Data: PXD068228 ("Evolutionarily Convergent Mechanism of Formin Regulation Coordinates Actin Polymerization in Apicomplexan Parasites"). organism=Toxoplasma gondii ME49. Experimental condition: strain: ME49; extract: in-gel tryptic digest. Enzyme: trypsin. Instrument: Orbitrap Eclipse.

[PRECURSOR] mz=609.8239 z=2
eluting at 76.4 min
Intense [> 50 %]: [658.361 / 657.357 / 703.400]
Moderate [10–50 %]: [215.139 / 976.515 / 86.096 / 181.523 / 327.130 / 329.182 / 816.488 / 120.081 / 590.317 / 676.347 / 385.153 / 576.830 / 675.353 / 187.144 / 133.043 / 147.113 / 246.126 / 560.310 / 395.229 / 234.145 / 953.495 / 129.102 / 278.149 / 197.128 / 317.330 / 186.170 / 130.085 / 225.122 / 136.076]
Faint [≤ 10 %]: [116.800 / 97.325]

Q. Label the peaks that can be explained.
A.
ion	m/z
imm L/I	86.096
y1-H2O+	129.102
y1-NH3+	130.085
imm C(cam)	133.043
y1+	147.113
a2+	215.139
b2-H2O+	225.122
y2+	234.145
b3-H2O+	385.153
y5+	590.317
y6+	703.400
y7+	816.488
y8+	976.515

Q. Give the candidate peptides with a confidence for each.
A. EIC(cam)LLNELSK [99%]